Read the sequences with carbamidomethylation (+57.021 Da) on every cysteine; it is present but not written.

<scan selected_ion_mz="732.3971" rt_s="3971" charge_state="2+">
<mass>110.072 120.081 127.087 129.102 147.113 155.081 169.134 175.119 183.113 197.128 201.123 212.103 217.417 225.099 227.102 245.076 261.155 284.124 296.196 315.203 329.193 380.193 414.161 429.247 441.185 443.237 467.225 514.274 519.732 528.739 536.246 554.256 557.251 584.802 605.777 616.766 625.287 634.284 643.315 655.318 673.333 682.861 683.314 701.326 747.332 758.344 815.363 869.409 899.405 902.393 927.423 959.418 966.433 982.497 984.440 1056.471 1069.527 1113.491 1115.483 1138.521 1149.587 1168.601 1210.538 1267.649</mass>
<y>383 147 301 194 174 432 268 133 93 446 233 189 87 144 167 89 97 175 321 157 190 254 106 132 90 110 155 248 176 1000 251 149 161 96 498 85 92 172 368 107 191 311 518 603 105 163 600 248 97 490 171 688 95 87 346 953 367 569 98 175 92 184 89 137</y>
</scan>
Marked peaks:
147.113: y1 +K
315.203: y3 +PA
429.247: y4 +N
869.409: y8
982.497: y9 +L
1069.527: y10 +S
1168.601: y11 +V
584.802: y11++
682.861: y13++ +PV
197.128: b2 +VP
296.196: b3 +V
1149.587: b11
129.102: y1-H2O
201.123: y2-NH3
169.134: a2
110.072: immonium H
Possible sequences:
* VPVVSLHSTDNPAK (prob. 99%)
Formula: C64H106N18O21 | Theoretical neutral mass: 1462.7780 Da | Precursor error: +1.1 ppm | Share of listed intensity explained: 23% | Cleavages seen: 9 of 13 | Protein match: Inactive dipeptidyl peptidase 10 (DPP10, Q8N608) | Taxon: Homo sapiens | Neutral mass: 1462.780 Da | Order not shown by the fragments: H7-D10, P12-A13
Probably mixed in: LEHSSFPEGPGPGSGDEANGPR [z=3] - y1 175.119, y3 329.193, b3 380.193, y4 443.237, b4 467.225, y5 514.274, b5 554.256, y6 643.315, b6 701.326, y7 758.344, y8 815.363, y9 902.393, b8 927.423, y10 959.418, b9 984.440, y11 1056.471, y12 1113.491, b11 1138.521, y13 1210.538

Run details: Sample source (organism): Homo sapiens. Conditions of this sample: material: brain tissue; clinical group: idiopathic Parkinson's disease. Peptides were generated by digestion with trypsin. MS instrument: Q Exactive HF | fragmentation: HCD.